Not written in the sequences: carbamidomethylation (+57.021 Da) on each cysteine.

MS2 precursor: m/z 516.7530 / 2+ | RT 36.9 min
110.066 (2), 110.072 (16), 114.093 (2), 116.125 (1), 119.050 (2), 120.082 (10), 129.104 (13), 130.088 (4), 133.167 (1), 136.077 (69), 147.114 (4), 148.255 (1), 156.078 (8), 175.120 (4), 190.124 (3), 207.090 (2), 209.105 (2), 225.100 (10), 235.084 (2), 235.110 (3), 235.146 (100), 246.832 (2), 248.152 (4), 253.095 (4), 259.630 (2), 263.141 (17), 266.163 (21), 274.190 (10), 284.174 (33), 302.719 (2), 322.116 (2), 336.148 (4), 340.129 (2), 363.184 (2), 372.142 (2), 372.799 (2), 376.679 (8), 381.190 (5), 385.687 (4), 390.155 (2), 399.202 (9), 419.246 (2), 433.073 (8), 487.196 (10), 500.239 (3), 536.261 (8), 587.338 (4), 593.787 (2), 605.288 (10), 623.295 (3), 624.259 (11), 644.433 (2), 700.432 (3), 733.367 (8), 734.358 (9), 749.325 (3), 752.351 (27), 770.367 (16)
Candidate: YVFSHN(deam)HK, near certain
Modified residues: deamidation on N6
Elemental formula: C48H65N13O13
Theoretical neutral mass: 1031.4825 Da
Mass error: +8.7 ppm
Backbone bonds with an ion: 6 of 7
From protein: Aldehyde dehydrogenase family 3 member A2 (ALDH3A2, P51648)
Position in protein: 362-369
Protein's organism: Homo sapiens
Measured neutral mass: 1031.491 Da
Stretches of unproven order: Y1-V2
Assignments:
110.072: imm. H
120.082: imm. F
129.104: y(1)-H2O
130.088: y(1)-NH3
136.077: imm. Y
147.114: y(1)
207.090: int SH-H2O
225.100: int SH
235.110: int FS
235.146: a(2)
253.095: int HN(deam)
263.141: b(2)
266.163: y(2)-H2O
284.174: y(2)
322.116: int SHN(deam)-H2O
340.129: int SHN(deam)
376.679: y(6)-H2O++
381.190: y(3)-H2O
385.687: y(6)++
390.155: int HN(deam)H
399.202: y(3)
487.196: int FSHN(deam)
536.261: y(4)
605.288: y(5)-H2O
623.295: y(5)
749.325: b(6)
752.351: y(6)-H2O
770.367: y(6)

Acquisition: The origin of the sample is Homo sapiens. Spectra were acquired by HCD fragmentation.